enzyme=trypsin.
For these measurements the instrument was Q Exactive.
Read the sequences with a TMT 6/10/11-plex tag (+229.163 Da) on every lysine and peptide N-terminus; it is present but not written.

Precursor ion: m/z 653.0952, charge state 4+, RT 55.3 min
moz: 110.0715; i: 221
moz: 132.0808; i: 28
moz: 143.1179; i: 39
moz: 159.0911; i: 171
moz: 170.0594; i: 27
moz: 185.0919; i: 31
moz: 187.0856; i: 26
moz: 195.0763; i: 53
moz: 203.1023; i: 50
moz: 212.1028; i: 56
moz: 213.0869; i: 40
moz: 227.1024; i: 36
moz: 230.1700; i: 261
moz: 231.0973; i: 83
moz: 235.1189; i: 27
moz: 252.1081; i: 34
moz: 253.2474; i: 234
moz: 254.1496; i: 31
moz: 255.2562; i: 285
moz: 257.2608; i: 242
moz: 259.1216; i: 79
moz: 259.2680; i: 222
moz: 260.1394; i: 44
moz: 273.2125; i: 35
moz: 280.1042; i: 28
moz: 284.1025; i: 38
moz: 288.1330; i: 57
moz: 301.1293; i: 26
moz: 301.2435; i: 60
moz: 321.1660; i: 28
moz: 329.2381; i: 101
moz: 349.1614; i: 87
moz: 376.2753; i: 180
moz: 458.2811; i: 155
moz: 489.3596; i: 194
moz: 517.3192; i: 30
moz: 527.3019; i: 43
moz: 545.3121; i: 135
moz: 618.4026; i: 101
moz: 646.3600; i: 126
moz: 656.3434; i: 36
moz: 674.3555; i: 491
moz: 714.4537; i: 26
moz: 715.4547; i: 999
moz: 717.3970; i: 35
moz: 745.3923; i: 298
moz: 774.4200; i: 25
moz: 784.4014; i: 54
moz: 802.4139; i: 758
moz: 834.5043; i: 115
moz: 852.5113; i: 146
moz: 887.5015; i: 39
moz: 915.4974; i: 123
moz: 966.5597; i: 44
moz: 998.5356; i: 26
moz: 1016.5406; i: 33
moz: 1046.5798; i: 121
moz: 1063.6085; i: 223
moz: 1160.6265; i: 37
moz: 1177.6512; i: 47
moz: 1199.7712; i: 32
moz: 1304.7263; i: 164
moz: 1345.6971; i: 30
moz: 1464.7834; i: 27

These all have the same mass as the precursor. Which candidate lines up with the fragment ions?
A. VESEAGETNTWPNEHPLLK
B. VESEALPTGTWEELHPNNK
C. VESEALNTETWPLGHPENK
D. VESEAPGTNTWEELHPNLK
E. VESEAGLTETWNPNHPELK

The answer is VESEAGLTETWNPNHPELK, option E.

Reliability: 0.99
What each peak is: imm. H = 110.0715; imm. W = 159.0911; TE-CO internal = 203.1023; NP internal = 212.1028; TE-H2O internal = 213.0869; PE internal = 227.1024; cleaved tag = 230.1700; TE internal = 231.0973; HP internal = 235.1189; NH internal = 252.1081; TW-CO internal = 260.1394; TW internal = 288.1330; WN internal = 301.1293; a1+ = 301.2435; b1+ = 329.2381; PNH internal = 349.1614; y1+ = 376.2753; b2+ = 458.2811; y2+ = 489.3596; a3+ = 517.3192; b3-H2O+ = 527.3019; b3+ = 545.3121; y3+ = 618.4026; a4+ = 646.3600; b4-H2O+ = 656.3434; b4+ = 674.3555; y4+ = 715.4547; a5+ = 717.3970; b5+ = 745.3923; a6+ = 774.4200; b6-H2O+ = 784.4014; b6+ = 802.4139; y5-H2O+ = 834.5043; y5+ = 852.5113; a7+ = 887.5015; b7+ = 915.4974; y6+ = 966.5597; b8-H2O+ = 998.5356; b8+ = 1016.5406; y7-NH3+ = 1046.5798; y7+ = 1063.6085; y8-NH3+ = 1160.6265; y8+ = 1177.6512; y10+ = 1464.7834